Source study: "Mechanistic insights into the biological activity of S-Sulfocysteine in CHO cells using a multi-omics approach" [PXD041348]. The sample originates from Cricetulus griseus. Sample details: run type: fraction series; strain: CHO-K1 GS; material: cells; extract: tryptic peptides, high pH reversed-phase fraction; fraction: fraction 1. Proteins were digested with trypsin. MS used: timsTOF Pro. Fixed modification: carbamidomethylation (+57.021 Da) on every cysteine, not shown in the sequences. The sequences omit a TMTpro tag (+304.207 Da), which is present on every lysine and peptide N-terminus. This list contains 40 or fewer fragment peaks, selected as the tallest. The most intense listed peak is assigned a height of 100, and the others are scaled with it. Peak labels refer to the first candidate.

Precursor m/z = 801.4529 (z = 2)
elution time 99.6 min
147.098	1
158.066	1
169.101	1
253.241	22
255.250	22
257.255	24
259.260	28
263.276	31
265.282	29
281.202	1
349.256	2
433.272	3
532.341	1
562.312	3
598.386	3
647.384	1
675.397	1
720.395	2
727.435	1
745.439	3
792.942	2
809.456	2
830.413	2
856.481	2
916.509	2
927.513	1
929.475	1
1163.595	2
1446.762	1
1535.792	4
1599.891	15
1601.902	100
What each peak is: {"y2": 598.386, "y3": 727.435, "y4": 856.481, "y5": 927.513, "b1": 433.272, "b2": 562.312, "b3": 675.397, "prec-NH3(2+)": 792.942, "prec": 1601.902}
Proposed peptide: QEIAEEFK
Posterior probability: 0.90
Calculated monoisotopic mass: 1600.8958 Da
Bond coverage: 6 of 7
Measured neutral mass: 1600.891 Da